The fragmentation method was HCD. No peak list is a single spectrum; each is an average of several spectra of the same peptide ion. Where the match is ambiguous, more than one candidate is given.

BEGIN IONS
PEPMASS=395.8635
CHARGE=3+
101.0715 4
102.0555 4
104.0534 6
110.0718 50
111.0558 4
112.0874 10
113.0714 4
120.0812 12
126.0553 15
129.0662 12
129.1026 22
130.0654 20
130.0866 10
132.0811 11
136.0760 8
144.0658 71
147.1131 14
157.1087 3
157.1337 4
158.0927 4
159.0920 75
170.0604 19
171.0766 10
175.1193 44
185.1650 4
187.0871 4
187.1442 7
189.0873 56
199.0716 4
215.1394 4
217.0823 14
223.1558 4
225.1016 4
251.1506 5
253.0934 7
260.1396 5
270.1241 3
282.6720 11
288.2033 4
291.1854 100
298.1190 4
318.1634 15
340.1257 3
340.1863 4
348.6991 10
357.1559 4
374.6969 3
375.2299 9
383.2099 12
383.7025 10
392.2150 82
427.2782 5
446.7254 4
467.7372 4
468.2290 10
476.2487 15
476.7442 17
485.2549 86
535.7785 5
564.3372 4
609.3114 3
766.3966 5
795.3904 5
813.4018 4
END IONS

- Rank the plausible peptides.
  DTWSDHIRR, 0.99

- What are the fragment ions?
  291.1854 [y4++], 485.2549 [y7++], 392.2150 [y6++], 159.0920 [imm W], 189.0873 [a2], 110.0718 [imm H], 175.1193 [y1], 476.7442 [y7-NH3++], 476.2487 [y7-H2O++], 217.0823 [b2], 383.2099 [y6-H2O++], 282.6720 [y4-NH3++], 383.7025 [y6-NH3++], 112.0874 [imm R-NH3], 348.6991 [y5++], 253.0934 [internal DH], 251.1506 [internal HI], 535.7785 [y8++], 427.2782 [y3-NH3], 766.3966 [y6-NH3], 225.1016 [internal DH-CO], 199.0716 [b2-H2O], 223.1558 [internal HI-CO], 158.0927 [y1-NH3], 340.1863 [y5-NH3++], 564.3372 [y4-NH3], 157.1087 [y1-H2O], 340.1257 [internal SDH]

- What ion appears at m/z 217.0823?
  m/z 217.0823 represents b2, namely the first 2 residues (DT), charge 1+.

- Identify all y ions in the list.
  y1, y4, y5, y6, y7 and y8.

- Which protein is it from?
  Oxygen-insensitive NADPH nitroreductase (nfsA, P17117), residues 210 to 218.

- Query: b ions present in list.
  b2.